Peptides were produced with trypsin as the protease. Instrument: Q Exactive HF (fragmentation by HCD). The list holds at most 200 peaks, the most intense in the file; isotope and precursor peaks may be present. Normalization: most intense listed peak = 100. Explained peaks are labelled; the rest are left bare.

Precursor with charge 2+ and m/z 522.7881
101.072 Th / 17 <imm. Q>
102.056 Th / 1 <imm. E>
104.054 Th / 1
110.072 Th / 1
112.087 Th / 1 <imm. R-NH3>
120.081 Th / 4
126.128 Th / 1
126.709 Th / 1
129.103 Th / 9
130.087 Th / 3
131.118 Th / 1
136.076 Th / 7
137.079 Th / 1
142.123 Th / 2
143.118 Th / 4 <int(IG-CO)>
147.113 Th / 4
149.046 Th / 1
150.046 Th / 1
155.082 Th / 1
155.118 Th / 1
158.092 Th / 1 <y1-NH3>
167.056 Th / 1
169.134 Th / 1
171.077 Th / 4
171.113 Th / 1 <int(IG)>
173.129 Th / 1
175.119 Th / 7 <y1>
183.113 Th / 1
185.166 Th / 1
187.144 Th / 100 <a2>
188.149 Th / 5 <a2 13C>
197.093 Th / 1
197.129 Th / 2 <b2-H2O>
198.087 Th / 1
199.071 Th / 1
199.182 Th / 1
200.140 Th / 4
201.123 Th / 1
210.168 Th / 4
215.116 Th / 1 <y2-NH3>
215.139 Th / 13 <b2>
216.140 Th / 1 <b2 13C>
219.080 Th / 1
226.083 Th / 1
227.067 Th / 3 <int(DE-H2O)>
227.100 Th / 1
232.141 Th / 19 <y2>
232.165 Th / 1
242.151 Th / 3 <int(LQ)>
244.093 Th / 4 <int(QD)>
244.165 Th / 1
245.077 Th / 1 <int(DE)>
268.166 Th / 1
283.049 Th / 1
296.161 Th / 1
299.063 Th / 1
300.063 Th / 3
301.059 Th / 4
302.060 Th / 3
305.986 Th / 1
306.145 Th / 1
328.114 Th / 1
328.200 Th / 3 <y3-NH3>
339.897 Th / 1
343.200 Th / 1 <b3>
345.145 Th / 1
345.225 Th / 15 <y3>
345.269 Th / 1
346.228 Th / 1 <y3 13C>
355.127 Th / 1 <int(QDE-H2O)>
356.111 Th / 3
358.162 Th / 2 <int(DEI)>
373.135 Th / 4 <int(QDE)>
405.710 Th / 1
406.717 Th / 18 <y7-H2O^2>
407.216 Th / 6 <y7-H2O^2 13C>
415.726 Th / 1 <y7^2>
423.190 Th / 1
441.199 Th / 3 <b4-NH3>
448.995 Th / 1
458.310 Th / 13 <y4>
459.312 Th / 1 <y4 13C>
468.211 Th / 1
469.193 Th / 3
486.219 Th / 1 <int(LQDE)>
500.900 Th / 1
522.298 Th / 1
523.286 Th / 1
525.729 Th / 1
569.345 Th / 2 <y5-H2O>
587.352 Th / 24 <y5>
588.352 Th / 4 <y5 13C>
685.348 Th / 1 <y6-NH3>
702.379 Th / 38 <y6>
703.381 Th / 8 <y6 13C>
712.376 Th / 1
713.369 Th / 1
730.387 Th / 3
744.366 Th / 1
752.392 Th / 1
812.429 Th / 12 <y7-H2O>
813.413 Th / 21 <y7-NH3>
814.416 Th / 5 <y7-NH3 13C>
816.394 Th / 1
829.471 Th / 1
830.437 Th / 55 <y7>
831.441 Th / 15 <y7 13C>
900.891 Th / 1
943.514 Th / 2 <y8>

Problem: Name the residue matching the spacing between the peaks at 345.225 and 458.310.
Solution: The gap equals 113.085 and corresponds to leucine or isoleucine (L/I), which has a residue mass of 113.084.

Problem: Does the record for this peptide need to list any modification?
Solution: Nope.

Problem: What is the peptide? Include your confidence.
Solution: TLQDEIIGR
Confidence: very high, 99%